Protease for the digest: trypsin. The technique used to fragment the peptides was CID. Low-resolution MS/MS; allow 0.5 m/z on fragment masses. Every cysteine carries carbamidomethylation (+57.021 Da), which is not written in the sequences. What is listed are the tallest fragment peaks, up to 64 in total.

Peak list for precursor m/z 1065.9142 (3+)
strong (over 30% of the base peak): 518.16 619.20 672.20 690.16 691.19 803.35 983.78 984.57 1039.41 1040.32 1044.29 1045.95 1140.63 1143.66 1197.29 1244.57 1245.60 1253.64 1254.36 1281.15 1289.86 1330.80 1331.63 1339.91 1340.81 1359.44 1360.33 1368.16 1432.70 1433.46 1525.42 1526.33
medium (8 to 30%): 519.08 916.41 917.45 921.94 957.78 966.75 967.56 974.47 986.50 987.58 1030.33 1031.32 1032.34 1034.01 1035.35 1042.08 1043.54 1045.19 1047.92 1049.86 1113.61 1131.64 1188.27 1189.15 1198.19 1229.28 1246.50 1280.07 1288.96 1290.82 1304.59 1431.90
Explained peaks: none made
Peptide candidates: unassigned
Precursor neutral mass: 3194.721 Da